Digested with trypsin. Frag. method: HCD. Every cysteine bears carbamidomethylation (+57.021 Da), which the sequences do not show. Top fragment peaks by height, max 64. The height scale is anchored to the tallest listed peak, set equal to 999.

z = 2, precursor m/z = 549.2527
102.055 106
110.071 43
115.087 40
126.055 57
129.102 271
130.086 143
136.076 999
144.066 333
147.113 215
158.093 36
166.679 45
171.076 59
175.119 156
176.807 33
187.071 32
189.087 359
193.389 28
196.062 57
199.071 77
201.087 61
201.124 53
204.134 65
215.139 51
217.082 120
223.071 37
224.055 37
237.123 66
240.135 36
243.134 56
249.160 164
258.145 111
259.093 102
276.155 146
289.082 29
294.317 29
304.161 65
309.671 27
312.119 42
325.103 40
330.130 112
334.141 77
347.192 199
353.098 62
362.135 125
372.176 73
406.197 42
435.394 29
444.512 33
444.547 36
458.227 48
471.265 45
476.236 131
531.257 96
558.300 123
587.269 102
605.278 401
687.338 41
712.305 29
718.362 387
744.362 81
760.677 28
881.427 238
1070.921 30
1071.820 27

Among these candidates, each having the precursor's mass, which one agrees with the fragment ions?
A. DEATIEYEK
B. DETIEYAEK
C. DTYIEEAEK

C = DTYIEEAEK. b and y ion matches: 2 for A, 3 for B and 8 for C.

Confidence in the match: secure
Annotated peaks: {"147.113": "y1", "276.155": "y2", "347.192": "y3", "476.236": "y4", "605.278": "y5", "718.362": "y6", "881.427": "y7", "217.082": "b2", "129.102": "y1-18", "130.086": "y1-17", "258.145": "y2-18", "458.227": "y4-18", "587.269": "y5-18", "199.071": "b2-18", "362.135": "b3-18", "189.087": "a2", "201.087": "internal-EA", "215.139": "internal-IE-28", "243.134": "internal-IE", "259.093": "internal-EE", "312.119": "internal-EEA-18", "330.130": "internal-EEA", "372.176": "internal-IEE", "406.197": "internal-YIE", "102.055": "E immonium", "136.076": "Y immonium"}